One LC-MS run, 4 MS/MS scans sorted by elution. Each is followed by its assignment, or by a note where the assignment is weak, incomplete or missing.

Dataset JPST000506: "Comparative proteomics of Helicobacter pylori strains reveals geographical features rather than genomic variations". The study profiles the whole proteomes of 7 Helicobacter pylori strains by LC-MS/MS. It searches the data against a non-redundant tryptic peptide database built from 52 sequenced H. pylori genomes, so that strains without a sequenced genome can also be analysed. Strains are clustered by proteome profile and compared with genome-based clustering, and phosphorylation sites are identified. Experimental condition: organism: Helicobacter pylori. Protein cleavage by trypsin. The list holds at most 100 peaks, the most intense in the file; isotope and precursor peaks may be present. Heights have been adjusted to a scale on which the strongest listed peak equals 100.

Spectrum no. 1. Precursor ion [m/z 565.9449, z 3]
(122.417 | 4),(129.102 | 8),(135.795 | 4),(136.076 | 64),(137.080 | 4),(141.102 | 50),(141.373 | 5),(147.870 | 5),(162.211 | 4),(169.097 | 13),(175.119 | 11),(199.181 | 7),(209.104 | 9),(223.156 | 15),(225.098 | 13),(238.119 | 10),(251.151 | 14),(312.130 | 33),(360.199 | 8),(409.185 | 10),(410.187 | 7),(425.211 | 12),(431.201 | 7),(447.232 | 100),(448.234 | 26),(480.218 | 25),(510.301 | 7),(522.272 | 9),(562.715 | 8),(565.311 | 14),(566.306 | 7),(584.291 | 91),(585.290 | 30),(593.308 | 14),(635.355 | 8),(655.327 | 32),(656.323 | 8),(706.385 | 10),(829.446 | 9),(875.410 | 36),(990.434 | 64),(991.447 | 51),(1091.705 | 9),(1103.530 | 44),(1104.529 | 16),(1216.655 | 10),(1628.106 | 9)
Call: APSSHIIN[Deamidated]GYAHSNAR
Certainty: 0.90
Molecular formula: C72H110N24O24
Monoisotopic mass: 1694.8125 Da
Matched intensity: 81%
Cleavages seen: 10 of 15
Source protein: Elongation factor Ts (tsf, P55975)
Stretches of unproven order: A1-P2, S3-H5, G9-Y10, N14-A15
Peaks accounted for:
| m/z | ion |
|---|---|
| 136.076 | imm(Y) |
| 137.080 | imm(Y) 13C |
| 141.102 | a2 |
| 169.097 | b2 |
| 175.119 | y1 |
| 209.104 | int AH |
| 223.156 | int HI-CO |
| 225.098 | int SH |
| 238.119 | b3-H2O |
| 251.151 | int HI |
| 312.130 | int SSH |
| 360.199 | y3 |
| 409.185 | int PSSH |
| 425.211 | int SSHI |
| 447.232 | y4 |
| 448.234 | y4 13C |
| 480.218 | b5 |
| 565.311 | a6 |
| 584.291 | y5 |
| 585.290 | y5 13C |
| 593.308 | b6 |
| 635.355 | int PSSHII |
| 655.327 | y6 |
| 706.385 | b7 |
| 875.410 | y8 |
| 990.434 | y9 |
| 1103.530 | y10 |
| 1104.529 | y10 13C |

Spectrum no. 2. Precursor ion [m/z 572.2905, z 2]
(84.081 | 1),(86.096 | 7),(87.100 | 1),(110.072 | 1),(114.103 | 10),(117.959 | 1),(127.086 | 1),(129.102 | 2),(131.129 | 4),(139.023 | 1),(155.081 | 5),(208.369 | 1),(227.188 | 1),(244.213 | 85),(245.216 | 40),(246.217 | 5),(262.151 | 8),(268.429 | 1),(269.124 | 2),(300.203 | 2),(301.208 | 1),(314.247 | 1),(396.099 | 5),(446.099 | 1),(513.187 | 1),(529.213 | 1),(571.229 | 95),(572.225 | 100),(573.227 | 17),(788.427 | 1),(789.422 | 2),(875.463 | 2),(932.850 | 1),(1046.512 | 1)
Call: PGNSGGALIDSR
Certainty: 0.85
Molecular formula: C46H78N16O18
Monoisotopic mass: 1142.5680 Da
Matched intensity: 7%
Cleavages seen: 5 of 11
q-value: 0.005
Stretches of unproven order: G5-D10, S11-R12
Peaks accounted for:
| m/z | ion |
|---|---|
| 86.096 | imm(L/I) |
| 87.100 | imm(L/I) 13C |
| 127.086 | a2 |
| 155.081 | b2 |
| 262.151 | y2 |
| 269.124 | b3 |
| 788.427 | y8 |
| 875.463 | y9 |
| 1046.512 | y11 |

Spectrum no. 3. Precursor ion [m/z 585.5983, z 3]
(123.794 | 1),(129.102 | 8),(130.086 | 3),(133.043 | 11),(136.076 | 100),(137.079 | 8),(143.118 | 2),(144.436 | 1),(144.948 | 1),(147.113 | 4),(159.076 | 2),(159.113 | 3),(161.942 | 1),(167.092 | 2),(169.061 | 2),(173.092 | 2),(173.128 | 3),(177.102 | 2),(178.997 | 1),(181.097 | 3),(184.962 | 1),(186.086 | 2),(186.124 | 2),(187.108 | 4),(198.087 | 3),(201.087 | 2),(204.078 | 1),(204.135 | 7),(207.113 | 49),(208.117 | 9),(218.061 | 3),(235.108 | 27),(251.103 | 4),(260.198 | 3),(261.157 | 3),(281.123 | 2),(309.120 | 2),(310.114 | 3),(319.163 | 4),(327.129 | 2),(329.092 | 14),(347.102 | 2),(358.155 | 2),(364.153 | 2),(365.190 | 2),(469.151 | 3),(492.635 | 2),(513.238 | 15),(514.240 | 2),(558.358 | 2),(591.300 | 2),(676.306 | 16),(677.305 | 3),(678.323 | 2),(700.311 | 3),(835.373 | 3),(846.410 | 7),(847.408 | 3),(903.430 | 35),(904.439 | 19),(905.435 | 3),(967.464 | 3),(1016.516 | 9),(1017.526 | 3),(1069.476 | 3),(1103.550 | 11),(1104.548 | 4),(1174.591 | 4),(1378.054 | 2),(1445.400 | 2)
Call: YAEGC[Carbamidomethyl]ASLGGIYH[Carbamidomethyl]DGK
Certainty: 0.75
Peaks accounted for:
| m/z | ion |
|---|---|
| 129.102 | y1-H2O |
| 130.086 | y1-NH3 |
| 133.043 | imm(C(cam)) |
| 136.076 | imm(Y) |
| 137.079 | imm(Y) 13C |
| 147.113 | y1 |
| 159.076 | int AS |
| 173.092 | int AE-CO |
| 186.124 | y2-H2O |
| 187.108 | y2-NH3 |
| 201.087 | int AE |
| 204.135 | y2 |
| 207.113 | a2 |
| 208.117 | a2 13C |
| 218.061 | int GC[Carbamidomethyl] |
| 235.108 | b2 |
| 310.114 | int H[Carbamidomethyl]D |
| 319.163 | y3 |
| 329.092 | int EGC[Carbamidomethyl]-H2O |
| 347.102 | int EGC[Carbamidomethyl] |
| 364.153 | b3 |
| 513.238 | y4 |
| 514.240 | y4 13C |
| 676.306 | y5 |
| 677.305 | y5 13C |
| 846.410 | y7 |
| 847.408 | y7 13C |
| 903.430 | y8 |
| 904.439 | y8 13C |
| 905.435 | y8 13C2 |
| 1016.516 | y9 |
| 1017.526 | y9 13C |
| 1103.550 | y10 |
| 1104.548 | y10 13C |
| 1174.591 | y11 |

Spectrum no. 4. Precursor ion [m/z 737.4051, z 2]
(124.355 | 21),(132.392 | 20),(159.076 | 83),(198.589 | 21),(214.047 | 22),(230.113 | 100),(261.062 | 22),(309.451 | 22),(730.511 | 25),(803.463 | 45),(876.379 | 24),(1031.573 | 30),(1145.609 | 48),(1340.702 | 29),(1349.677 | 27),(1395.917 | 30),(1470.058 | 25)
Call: SAAVNDLSK[Carbamidomethyl]VGLSR
Certainty: 0.35
Peaks accounted for:
| m/z | ion |
|---|---|
| 159.076 | b2 |
| 230.113 | b3 |
| 803.463 | y7 |
| 1031.573 | y9 |
| 1145.609 | y10 |